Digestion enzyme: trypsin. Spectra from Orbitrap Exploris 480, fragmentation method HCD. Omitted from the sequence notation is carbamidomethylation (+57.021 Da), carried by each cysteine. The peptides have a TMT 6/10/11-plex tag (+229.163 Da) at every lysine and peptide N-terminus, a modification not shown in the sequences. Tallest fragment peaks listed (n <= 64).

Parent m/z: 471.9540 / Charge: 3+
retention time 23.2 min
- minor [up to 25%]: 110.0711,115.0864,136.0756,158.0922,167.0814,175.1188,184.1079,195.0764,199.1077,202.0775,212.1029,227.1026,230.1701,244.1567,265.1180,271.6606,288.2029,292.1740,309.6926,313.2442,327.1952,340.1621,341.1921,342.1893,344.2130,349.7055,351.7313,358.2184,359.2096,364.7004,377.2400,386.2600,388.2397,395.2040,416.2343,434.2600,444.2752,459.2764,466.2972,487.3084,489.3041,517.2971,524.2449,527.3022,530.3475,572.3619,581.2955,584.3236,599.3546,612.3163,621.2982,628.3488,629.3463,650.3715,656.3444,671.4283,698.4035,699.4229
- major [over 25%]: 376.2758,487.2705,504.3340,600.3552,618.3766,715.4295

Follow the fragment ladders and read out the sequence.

Charge 3+ and m/z 471.9540 put the neutral mass of the precursor at 1412.840 Da.

y ions in order from the C-terminus, measured from water plus a proton (19.018):
y1 376.2758: +357.2580 = K(+229.16)
y2 504.3340: +128.0582 = Q
y3 618.3766: +114.0426 = N
y4 715.4295: +97.0529 = P
The whole peptide (MH+) lies 698.42 above the last y ion, matching a gap, left open

b ladder from the N-terminus, baseline proton = 1.007:
b(n) 416.2343: +415.2270 = a gap that fits W, or A + D, or E + G, after taking off the terminal +229.16 (order open)
b(n) 487.2705: +71.0362 = A
b(n) 600.3552: +113.0847 = L/I
b(n) 699.4229: +99.0677 = V

What the steps support is [415.2270]ALVPNQK; they leave the rest open. Any L could be I.

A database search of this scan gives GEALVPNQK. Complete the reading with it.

[TMT6plex]-GE accounts for the 415.2270 gap (calc. 415.227).
The peptide's calculated mass is 1412.839 Da.

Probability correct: 99%
Interpreted peaks: b4 (600.3552) | b3 (487.2705) | y1 (376.2758) | y3 (618.3766) | y4 (715.4295) | y2 (504.3340) | b5 (699.4229) | tag ion (230.1701) | internal-PN (212.1029) | a4 (572.3619) | y4++ (358.2184) | b2 (416.2343) | a3 (459.2764) | y4-NH3++ (349.7055) | a5 (671.4283) | y4-NH3 (698.4035) | y2-NH3 (487.3084) | internal-PN-CO (184.1079) | internal-PNQ (340.1621) | a2 (388.2397) | y3++ (309.6926) | y2-NH3++ (244.1567)